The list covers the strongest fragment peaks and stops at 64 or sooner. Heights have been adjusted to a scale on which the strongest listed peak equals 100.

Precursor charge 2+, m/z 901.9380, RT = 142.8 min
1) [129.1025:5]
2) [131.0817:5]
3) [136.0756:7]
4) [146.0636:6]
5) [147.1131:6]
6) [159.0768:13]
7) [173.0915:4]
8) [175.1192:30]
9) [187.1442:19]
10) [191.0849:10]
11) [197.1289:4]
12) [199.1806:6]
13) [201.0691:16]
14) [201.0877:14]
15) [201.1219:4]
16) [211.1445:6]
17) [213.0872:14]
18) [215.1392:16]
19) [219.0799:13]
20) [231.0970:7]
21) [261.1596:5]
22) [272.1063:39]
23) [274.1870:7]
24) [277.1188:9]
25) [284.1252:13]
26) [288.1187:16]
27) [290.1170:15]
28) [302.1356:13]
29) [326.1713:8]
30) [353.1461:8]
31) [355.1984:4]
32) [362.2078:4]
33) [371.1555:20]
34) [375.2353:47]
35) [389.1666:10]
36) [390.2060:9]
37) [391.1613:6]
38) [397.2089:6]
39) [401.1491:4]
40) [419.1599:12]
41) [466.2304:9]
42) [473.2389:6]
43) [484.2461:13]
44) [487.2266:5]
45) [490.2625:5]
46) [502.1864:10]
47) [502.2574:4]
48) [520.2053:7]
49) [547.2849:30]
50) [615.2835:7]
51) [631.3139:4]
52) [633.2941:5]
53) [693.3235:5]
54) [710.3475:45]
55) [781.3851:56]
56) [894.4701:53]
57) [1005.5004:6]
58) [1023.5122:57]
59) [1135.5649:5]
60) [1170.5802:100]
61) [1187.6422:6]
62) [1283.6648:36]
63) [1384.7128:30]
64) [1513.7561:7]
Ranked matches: {"MSAETLFELAYGDTVR": "99%"}
Modifications: none | Formula: C79H123N19O27S | Intensity explained: 86% | Residues whose order the peaks leave open: M1-S2
Ion assignments: 1170.5802 (y10); 1023.5122 (y9); 781.3851 (y7); 894.4701 (y8); 375.2353 (y3); 710.3475 (y6); 272.1063 (b3-H2O); 1283.6648 (y11); 547.2849 (y5); 1384.7128 (y12); 175.1192 (y1); 187.1442 (internal TL-CO); 288.1187 (internal SAE); 201.0691 (b2-H2O); 215.1392 (internal TL); 290.1170 (b3); 201.0877 (internal AE); 213.0872 (internal ET-H2O); 159.0768 (internal SA); 284.1252 (internal AET-H2O); 219.0799 (b2); 302.1356 (internal AET); 419.1599 (b4); 389.1666 (internal SAET); 191.0849 (a2); 277.1188 (internal FE); 390.2060 (internal LFE); 274.1870 (y2); 615.2835 (b6-H2O); 136.0756 (imm. Y); 1513.7561 (y13); 231.0970 (internal ET); 520.2053 (b5); 473.2389 (y4-NH3); 1005.5004 (y9-H2O); 490.2625 (y4); 131.0817 (internal SA-CO); 693.3235 (y6-NH3); 261.1596 (internal LF); 633.2941 (b6); 401.1491 (b4-H2O); 201.1219 (internal TV); 197.1289 (internal TL-H2O); 173.0915 (internal AE-CO); 362.2078 (internal TLF)

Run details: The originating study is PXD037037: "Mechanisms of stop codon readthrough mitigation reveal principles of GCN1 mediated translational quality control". The study's record names Caenorhabditis elegans and Homo sapiens. The peptides result from digestion with trypsin. Fragmentation by HCD; spectra measured on Q Exactive HF.